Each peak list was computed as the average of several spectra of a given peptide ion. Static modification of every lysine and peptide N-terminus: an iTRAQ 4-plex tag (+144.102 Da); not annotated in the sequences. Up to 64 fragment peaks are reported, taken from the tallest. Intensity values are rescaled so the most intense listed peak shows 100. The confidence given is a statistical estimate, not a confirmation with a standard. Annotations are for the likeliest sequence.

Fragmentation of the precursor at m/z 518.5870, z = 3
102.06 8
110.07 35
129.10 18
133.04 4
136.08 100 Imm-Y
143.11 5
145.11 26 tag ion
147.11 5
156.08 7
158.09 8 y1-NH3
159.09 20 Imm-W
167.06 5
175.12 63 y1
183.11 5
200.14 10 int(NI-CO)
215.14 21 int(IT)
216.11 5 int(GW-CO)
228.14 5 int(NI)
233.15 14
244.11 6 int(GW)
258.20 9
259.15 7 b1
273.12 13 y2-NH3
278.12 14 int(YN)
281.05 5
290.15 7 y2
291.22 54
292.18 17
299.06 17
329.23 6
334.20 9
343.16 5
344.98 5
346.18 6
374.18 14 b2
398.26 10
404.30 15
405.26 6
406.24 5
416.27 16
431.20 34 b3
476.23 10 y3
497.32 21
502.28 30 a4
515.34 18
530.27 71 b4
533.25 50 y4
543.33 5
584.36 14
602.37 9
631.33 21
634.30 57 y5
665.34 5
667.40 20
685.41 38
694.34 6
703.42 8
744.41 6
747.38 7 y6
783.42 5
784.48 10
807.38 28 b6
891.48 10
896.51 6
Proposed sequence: NDGVYNITGWDR
Confidence in the match: very strong
Modified residues: only the fixed ones | Monoisotopic mass: 1552.7392 Da

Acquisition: The sample comes from Plasmodium falciparum. Precursor fragmentation: HCD.